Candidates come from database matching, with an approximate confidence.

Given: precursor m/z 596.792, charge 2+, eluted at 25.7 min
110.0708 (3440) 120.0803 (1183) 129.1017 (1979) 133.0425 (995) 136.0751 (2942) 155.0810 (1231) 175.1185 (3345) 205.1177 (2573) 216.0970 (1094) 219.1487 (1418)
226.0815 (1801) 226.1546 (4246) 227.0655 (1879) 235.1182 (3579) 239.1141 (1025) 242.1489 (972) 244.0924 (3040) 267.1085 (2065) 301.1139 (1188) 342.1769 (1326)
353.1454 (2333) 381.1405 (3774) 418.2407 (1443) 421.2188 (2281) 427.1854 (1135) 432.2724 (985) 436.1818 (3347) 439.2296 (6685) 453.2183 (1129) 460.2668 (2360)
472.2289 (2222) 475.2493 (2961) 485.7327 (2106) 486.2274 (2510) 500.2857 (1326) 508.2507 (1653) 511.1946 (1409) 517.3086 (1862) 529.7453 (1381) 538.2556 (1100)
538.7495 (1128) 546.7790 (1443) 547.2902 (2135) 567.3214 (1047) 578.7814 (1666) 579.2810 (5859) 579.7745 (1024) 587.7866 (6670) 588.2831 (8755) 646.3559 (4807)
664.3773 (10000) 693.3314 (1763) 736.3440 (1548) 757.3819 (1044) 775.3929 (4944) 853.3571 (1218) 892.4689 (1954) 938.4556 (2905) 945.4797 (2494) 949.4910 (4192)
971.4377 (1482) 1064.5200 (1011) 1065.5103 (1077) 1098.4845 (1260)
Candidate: QDGPMPKPHSV, high
Elemental formula: C51H81N15O16S
Theoretical neutral mass: 1191.5706 Da
Share of listed intensity explained: 56%
Bond coverage: 9 of 10
Protein: Vesicle-associated membrane protein-associated protein A (VAPA, Q9P0L0)
Location: 155-165
Taxon: Homo sapiens
Cleavage: one end was not made by the enzyme
Order not shown by the fragments: P4-M5
Interpreted peaks: 110.0708 imm H; 155.0810 int. GP; 205.1177 y2+; 216.0970 a2+; 226.0815 b2-H2O+; 226.1546 int. PK; 227.0655 b2-NH3+; 235.1182 int. PH; 244.0924 b2+; 301.1139 b3+; 342.1769 y3+; 381.1405 b4-NH3+; 421.2188 y4-H2O+; 439.2296 y4+; 460.2668 int. PKPH; 475.2493 y9++; 485.7327 b9-H2O++; 486.2274 b9-NH3++; 511.1946 b5-H2O+; 538.2556 b10++; 567.3214 y5+; 587.7866 parent-H2O++; 588.2831 parent-NH3++; 664.3773 y6+; 736.3440 b7-H2O+; 892.4689 y8+; 949.4910 y9+; 971.4377 b9-NH3+; 1064.5200 y10+

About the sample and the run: Sample origin: Homo sapiens. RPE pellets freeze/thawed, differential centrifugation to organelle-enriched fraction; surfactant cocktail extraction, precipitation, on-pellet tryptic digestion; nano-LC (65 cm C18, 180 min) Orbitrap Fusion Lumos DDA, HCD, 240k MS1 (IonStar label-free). The sample: material: retinal pigment epithelium, organelle-enriched fraction; clinical group: early AMD (Minnesota Grading System stage 2). enzyme=trypsin. Which instrument? Orbitrap Fusion Lumos.